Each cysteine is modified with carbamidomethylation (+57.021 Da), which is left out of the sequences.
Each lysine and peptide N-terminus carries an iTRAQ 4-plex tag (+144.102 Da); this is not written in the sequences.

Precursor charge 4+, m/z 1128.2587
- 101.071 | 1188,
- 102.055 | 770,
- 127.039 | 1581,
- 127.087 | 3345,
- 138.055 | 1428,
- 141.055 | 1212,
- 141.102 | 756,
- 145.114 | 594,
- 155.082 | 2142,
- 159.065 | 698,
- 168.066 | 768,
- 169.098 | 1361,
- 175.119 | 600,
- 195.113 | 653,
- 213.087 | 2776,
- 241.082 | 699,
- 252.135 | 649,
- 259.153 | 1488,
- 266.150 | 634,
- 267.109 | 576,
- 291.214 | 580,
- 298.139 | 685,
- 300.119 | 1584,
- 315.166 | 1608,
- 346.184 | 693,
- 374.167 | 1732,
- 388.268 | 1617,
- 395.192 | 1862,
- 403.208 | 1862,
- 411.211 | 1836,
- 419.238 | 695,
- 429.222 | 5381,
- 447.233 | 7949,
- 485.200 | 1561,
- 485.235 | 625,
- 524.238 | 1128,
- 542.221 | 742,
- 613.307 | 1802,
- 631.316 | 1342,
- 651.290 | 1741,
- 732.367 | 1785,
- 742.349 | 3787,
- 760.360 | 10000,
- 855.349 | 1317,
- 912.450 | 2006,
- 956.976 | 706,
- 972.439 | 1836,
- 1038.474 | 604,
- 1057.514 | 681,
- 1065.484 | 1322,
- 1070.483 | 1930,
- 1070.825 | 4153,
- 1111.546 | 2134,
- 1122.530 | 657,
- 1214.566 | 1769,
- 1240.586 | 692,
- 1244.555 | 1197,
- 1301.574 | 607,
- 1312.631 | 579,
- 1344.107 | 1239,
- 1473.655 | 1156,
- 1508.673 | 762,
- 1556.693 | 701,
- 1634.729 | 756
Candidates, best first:
- NSTPSEPDSGQGPPAEEEEGEEEAAKEEAEAQGVRDHESL | fairly confident, 90%
PTMs: only the fixed ones; Calculated mass: 4509.0055 Da; Mass error: +0.0 ppm; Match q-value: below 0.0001; Taxon: Mus musculus; Precursor neutral mass: 4509.006 Da
Assignments:
485.235: y_4
912.450: y_8
1111.546: y_10
1240.586: y_11
956.976: y_16++
1214.566: y_21++
1556.693: y_27++
1070.483: y_28+++
259.153: b_1
346.184: b_2
447.233: b_3
631.316: b_5
760.360: b_6
972.439: b_8
1244.555: b_11
1301.574: b_12
429.222: b_3-H2O
613.307: b_5-H2O
742.349: b_6-H2O
419.238: a_3
732.367: a_6
127.087: int. GP-CO
141.102: int. PA-CO
155.082: int. GP
169.098: int. PA
195.113: int. PP
213.087: int. PD
252.135: int. GPP
266.150: int. PPA
267.109: int. HE
298.139: int. PAE
300.119: int. PDS
395.192: int. PPAE
485.200: int. PDSGQ
524.238: int. PPAEE
542.221: int. PDSGQG
101.071: Imm-Q
102.055: Imm-E
1070.825: y_28+++ isotope

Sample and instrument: The sample analysed here came from Mus musculus. Conditions of this sample: material: primary astrocytes; extract: singly phosphorylated peptides; fraction: 2. The digesting enzyme was trypsin. Acquired on Q Exactive.